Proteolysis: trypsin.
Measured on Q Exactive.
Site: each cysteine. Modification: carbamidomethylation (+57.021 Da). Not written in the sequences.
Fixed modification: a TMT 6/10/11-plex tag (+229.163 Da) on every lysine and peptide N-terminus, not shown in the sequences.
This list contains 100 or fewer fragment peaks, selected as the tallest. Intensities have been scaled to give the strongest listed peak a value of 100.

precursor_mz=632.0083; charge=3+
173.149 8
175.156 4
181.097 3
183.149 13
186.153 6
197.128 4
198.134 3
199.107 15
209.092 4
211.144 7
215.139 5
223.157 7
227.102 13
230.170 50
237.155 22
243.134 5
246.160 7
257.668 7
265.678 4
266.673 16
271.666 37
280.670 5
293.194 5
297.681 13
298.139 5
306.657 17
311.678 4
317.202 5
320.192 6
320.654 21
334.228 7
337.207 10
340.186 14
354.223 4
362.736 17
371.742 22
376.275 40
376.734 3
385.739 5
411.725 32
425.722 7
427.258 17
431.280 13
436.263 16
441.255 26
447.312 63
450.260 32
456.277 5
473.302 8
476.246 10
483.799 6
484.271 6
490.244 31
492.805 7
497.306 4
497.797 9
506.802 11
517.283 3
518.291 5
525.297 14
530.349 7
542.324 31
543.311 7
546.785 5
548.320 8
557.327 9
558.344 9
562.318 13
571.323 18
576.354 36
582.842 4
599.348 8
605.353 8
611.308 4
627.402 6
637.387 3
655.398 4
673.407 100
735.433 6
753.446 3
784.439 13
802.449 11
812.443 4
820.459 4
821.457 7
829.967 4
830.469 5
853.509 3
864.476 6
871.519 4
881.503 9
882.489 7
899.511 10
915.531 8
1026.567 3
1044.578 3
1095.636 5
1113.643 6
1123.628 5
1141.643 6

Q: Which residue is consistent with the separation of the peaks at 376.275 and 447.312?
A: Spacing 71.037 -> alanine (A), residue mass 71.037.

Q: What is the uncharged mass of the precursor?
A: Subtract 1.00728 from the m/z and multiply the result by 3: 1893.003 Da.

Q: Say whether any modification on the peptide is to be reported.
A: Yes. Reportable: phosphorylation on S3.

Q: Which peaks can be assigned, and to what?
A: 183.149 [PL-28 internal] | 199.107 [EP-28 internal] | 209.092 [EP-18 internal] | 211.144 [PL internal] | 215.139 [LE-28 internal] | 227.102 [EP internal] | 230.170 [tag ion] | 237.155 [b(2)^2+] | 243.134 [LE internal] | 271.666 [b(3)-98^2+] | 298.139 [PEA internal] | 317.202 [b(1)] | 320.192 [b(4)-98^2+] | 320.654 [b(3)^2+] | 337.207 [y(4)^2+] | 340.186 [PLE internal] | 376.275 [y(1)] | 376.734 [b(5)-98^2+] | 425.722 [b(5)^2+] | 441.255 [b(6)-98^2+] | 447.312 [y(2)] | 456.277 [b(2)-17] | 473.302 [b(2)] | 490.244 [b(6)^2+] | 497.797 [b(7)-98^2+] | 542.324 [b(3)-98] | 546.785 [b(7)^2+] | 558.344 [y(3)-18] | 562.318 [b(8)-98^2+] | 576.354 [y(3)] | 599.348 [p-98^3+] | 611.308 [b(8)^2+] | 655.398 [y(4)-18] | 673.407 [y(4)] | 784.439 [y(5)-18] | 802.449 [y(5)] | 881.503 [b(6)-98] | 915.531 [y(6)] | 1026.567 [y(7)-18] | 1044.578 [y(7)] | 1123.628 [b(8)-98]

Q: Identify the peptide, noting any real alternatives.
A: SRS[+79.9663]PLELEPEAK
Conf.: 99%

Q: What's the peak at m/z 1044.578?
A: The peak at m/z 1044.578 is assigned to y(7), which represents the last 7 residues (ELEPEAK), charge 1+.

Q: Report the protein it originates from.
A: DNA damage-binding protein 2 (DDB2, Q92466), residues 24 to 35.

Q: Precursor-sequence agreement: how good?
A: With a calculated m/z of 632.0078, the error comes to +0.9 ppm.

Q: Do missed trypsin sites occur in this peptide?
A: The count is 1, after R2.